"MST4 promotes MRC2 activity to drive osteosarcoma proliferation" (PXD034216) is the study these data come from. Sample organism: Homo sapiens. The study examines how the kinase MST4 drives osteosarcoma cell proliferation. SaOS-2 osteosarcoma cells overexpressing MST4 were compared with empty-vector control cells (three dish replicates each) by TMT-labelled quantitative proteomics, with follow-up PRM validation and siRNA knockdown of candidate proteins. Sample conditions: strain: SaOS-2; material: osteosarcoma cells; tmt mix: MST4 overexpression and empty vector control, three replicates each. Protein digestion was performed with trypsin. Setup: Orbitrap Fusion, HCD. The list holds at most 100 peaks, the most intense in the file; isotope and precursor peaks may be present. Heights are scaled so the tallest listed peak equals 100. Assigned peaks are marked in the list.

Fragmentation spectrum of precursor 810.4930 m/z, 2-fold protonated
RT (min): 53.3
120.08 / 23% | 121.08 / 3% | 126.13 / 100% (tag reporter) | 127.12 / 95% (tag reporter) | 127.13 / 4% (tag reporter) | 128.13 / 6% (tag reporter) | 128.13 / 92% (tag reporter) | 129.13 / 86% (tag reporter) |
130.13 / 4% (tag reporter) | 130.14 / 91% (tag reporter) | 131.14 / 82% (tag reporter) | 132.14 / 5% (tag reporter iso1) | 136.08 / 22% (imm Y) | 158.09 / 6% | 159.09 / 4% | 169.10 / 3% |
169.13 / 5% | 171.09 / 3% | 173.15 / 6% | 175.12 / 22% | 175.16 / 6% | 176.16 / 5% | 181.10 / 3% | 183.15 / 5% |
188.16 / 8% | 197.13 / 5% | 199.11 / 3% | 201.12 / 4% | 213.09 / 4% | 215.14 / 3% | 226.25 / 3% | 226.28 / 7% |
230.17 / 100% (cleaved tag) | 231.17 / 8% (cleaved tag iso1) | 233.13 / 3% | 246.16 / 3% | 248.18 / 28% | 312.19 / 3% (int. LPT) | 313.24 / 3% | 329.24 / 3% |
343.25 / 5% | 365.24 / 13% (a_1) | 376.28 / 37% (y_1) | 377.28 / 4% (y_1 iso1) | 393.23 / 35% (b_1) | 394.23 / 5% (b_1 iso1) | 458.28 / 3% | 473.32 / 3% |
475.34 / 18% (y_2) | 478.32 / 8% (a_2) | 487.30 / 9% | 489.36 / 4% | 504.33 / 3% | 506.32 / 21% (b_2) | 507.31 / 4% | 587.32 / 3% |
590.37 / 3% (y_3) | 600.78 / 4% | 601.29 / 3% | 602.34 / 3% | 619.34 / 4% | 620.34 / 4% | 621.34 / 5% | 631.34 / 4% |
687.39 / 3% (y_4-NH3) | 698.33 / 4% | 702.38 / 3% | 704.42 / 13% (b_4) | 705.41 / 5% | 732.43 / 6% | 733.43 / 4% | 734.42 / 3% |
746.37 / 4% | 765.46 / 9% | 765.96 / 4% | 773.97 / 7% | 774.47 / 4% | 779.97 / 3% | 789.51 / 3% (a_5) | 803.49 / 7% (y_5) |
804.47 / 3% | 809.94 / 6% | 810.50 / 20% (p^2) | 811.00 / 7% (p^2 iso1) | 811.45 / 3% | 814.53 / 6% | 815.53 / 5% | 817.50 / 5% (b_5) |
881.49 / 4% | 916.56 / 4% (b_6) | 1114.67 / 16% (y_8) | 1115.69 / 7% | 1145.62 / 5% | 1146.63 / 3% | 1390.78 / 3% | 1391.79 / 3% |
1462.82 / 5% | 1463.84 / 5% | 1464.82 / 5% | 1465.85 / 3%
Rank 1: (tmt)-YLPTIVNDVK(tmt) (low) / (tmt)-YLPSIINDVK(tmt) (low)
Measured neutral mass: 1618.971 Da